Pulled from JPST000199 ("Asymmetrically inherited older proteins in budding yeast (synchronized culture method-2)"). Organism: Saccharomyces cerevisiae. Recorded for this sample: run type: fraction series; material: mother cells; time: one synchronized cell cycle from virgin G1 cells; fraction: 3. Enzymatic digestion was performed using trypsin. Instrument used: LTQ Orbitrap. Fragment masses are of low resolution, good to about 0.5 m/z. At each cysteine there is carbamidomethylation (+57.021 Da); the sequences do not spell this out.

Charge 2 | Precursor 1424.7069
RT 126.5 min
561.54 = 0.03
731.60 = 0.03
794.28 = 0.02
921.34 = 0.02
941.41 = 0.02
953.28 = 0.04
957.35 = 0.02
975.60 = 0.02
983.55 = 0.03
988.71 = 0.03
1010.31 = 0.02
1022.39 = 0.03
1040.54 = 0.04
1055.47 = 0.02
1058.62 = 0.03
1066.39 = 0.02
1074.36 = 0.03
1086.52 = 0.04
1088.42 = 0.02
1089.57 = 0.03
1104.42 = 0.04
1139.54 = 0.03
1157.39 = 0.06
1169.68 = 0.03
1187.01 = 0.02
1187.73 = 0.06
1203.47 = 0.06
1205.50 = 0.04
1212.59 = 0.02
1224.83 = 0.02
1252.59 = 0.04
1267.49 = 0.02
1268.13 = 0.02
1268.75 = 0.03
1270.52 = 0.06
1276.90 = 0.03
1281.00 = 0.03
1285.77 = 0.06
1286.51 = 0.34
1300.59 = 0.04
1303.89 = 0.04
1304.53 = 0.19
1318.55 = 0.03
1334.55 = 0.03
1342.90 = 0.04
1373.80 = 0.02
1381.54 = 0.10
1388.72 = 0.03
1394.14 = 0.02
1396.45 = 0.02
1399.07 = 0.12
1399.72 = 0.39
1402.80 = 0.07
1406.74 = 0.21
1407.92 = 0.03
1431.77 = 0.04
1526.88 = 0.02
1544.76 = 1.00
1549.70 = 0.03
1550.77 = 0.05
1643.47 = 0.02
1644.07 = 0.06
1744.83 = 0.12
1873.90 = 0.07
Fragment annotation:
1089.57 → y11
1203.47 → y12 +N
1334.55 → y13 +M
1431.77 → y14 +P
1544.76 → y15 +L
1744.83 → y17 +TV
1873.90 → y18 +E
1104.42 → b9
1205.50 → b10 +T
1304.53 → b11 +V
957.35 → b8-H2O
1086.52 → b9-H2O
1286.51 → b11-H2O
1399.72 → b12-H2O
Leading candidate: FVTEFFGFETVLPMNTGAEAVETALK
Probability: 90%
Elemental formula: C132H198N28O40S
Theoretical neutral mass: 2847.4041 Da
Share of listed intensity explained: 56%
Bond coverage: 8 of 25
Protein match: Ornithine aminotransferase (CAR2, P07991)
Observed mass: 2847.399 Da
Order not shown by the fragments: F1-F8, T16-K26